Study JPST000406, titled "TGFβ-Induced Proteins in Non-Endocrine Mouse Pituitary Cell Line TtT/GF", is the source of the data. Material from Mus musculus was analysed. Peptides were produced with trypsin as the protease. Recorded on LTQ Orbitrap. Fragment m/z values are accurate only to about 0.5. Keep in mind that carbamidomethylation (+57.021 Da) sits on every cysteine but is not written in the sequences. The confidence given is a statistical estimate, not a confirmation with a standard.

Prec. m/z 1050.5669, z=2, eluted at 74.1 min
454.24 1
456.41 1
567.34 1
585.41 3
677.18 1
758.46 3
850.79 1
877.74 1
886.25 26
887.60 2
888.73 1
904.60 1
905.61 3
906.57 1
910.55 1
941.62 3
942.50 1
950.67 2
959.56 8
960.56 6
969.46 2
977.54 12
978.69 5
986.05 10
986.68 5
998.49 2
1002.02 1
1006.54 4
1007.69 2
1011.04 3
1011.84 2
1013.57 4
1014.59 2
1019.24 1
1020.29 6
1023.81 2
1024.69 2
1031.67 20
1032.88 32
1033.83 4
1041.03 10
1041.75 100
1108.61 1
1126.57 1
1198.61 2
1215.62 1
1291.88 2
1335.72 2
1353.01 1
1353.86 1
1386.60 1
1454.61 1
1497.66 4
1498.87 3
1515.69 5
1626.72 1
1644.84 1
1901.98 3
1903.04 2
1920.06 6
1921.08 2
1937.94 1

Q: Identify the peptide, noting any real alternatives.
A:
* EAEAAIYHLQLFEELR[Label:13C(6)]R[Label:13C(6)], 0.99

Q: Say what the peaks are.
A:
| m/z | ion |
|---|---|
| 886.25 | y14^2+ |
| 986.05 | y16^2+ |
| 1515.69 | b13 |
| 1920.06 | b16 |
| 1335.72 | y10-NH3 |
| 941.62 | y15-H2O^2+ |
| 1497.66 | b13-H2O |
| 1901.98 | b16-H2O |
| 1041.75 | precursor-H2O^2+ |
| 1921.08 | b16 13C |

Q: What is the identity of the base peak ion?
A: At m/z 1041.75: precursor-H2O^2+, corresponding to the whole peptide after loss of water.

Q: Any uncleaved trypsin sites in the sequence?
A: None present.